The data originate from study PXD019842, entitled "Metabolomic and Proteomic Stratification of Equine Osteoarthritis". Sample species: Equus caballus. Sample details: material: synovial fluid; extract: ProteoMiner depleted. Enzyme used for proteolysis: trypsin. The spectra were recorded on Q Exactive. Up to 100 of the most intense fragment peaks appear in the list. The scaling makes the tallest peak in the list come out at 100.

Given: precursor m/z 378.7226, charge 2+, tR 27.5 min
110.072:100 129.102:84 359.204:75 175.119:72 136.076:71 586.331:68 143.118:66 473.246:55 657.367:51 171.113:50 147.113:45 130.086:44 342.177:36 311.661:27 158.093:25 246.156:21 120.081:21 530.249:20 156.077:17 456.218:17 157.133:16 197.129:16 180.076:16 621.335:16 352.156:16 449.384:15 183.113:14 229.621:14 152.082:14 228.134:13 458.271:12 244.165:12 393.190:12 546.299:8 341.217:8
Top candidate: VALNPSR
Probability correct: 99%
Precursor mass error: +2.2 ppm; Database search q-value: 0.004; Source protein: Complement factor H (CFH, F7E3H8); Location: 80-86; Precursor neutral mass: 755.431 Da; Specificity: one end was not made by the enzyme; Order not fixed by the main ion series: P5-S6
Annotated peaks:
| m/z | ion |
|---|---|
| 175.119 | y1 |
| 359.204 | y3 |
| 473.246 | y4 |
| 586.331 | y5 |
| 657.367 | y6 |
| 171.113 | b2 |
| 158.093 | y1-NH3 |
| 342.177 | y3-NH3 |
| 456.218 | y4-NH3 |
| 143.118 | a2 |
| 228.134 | internal LN |